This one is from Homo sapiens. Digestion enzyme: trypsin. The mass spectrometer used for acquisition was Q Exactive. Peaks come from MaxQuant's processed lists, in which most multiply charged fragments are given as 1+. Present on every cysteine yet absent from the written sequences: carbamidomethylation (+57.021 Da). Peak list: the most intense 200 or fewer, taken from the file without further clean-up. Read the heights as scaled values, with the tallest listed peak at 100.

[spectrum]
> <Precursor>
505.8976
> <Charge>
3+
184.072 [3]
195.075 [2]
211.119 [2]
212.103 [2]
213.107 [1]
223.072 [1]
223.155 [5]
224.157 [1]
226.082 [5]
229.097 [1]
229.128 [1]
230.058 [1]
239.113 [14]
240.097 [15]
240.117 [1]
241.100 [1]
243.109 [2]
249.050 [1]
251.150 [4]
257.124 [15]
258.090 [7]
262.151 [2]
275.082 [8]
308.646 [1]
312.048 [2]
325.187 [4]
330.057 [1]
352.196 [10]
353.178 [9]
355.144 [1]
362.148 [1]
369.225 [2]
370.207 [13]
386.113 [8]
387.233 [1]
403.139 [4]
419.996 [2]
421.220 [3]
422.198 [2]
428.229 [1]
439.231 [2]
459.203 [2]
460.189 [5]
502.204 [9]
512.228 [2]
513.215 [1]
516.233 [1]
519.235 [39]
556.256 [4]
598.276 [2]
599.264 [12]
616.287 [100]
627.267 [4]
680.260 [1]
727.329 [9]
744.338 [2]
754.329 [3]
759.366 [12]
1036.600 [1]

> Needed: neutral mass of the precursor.
M = (m/z − 1.00728) × 3 = 1514.671 Da.

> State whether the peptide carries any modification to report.
Nope.

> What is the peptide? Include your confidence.
QQICNQQPPCSR, probability 0.99

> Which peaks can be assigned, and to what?
262.151 -> y2; 519.235 -> y4; 616.287 -> y5; 308.646 -> y5^2; 744.338 -> y6; 257.124 -> b2; 370.207 -> b3; 502.204 -> y4-17; 598.276 -> y5-18; 599.264 -> y5-17; 727.329 -> y6-17; 239.113 -> b2-18; 240.097 -> b2-17; 352.196 -> b3-18; 353.178 -> b3-17; 512.228 -> b4-18; 513.215 -> b4-17; 754.329 -> b6-18; 229.128 -> a2; 243.109 -> int. NQ; 258.090 -> int. PC; 275.082 -> int. CN; 355.144 -> int. PPC; 403.139 -> int. CNQ; 240.117 -> b2-18+i; 241.100 -> b2-17+i

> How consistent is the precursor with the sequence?
The calculated m/z comes out at 505.8979, for an error of -0.6 ppm.

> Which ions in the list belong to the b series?
b2 and b3.

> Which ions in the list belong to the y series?
y2, y4, y5 and y6.

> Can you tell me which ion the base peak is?
The peak at m/z 616.287 comes from y5, that is, the last 5 residues (PPCSR), charge 1+.